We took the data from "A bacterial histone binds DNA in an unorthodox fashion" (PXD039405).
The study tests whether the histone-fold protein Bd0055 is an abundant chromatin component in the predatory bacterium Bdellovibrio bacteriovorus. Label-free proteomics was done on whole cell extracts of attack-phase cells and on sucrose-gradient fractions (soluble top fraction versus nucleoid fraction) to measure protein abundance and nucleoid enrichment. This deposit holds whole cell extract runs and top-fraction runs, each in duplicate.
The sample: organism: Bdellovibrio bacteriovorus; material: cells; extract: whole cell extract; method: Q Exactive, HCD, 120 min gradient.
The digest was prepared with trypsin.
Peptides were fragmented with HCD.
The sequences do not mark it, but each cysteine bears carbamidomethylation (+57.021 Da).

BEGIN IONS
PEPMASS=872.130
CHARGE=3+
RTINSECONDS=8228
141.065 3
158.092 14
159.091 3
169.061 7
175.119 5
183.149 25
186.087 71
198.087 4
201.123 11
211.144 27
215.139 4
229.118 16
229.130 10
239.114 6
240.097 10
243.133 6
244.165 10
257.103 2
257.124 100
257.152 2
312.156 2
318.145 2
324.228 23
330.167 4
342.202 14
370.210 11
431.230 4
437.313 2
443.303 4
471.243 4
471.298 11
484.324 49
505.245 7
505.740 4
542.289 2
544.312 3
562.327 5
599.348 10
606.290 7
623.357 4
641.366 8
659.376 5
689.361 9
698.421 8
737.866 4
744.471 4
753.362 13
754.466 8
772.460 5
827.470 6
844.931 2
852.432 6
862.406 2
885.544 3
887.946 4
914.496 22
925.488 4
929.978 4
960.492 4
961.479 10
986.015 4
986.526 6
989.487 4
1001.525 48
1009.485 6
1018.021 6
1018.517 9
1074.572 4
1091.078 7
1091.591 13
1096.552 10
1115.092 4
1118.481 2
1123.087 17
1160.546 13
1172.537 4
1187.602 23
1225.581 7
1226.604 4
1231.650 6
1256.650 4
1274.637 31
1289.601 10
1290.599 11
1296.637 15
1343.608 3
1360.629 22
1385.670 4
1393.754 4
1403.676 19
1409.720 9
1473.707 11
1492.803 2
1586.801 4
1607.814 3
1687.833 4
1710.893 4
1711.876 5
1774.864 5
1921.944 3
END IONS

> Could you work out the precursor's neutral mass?
By the relation M = (m/z − 1.00728) × 3, M is 2613.368 Da.

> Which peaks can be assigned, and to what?
244.165 is y2; 505.245 is y4; 606.290 is y5; 753.362 is y6; 852.432 is y7; 989.487 is y8; 1160.546 is y10; 1289.601 is y11; 1360.629 is y12; 1473.707 is y13; 1586.801 is y14; 1687.833 is y15; 1774.864 is y16; 887.946 is y16^2+; 1921.944 is y17; 961.479 is y17^2+; 1018.021 is y18^2+; 1074.572 is y19^2+; 1123.087 is y20^2+; 186.087 is b2; 257.124 is b3; 370.210 is b4; 689.361 is y6-CH4SO; 925.488 is y8-CH4SO; 1096.552 is y10-CH4SO; 1296.637 is y12-CH4SO; 1343.608 is y12-NH3; 1409.720 is y13-CH4SO; 986.015 is y18-CH4SO^2+; 169.061 is b2-NH3; 239.114 is b3-H2O; 240.097 is b3-NH3; 562.327 is b6-H2O; 158.092 is a2; 229.130 is a3; 324.228 is int. LPI; 437.313 is int. LPIL; 471.298 is int. PILF; 659.376 is int. PILFST; 1018.517 is y18^2+ 13C; 1290.599 is y11 13C

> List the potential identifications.
NAALPILFSTLLAEGNHVFTNM[+15.9949]PK
Confidence: firm, 99%

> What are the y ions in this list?
y2, y4, y5, y6, y7, y8, y10, y11, y12, y13, y14, y15, y16, y17, y18, y19 and y20.

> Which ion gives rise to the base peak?
Ion b3 is the peak at m/z 257.124: the first 3 residues (NAA), charge 1+.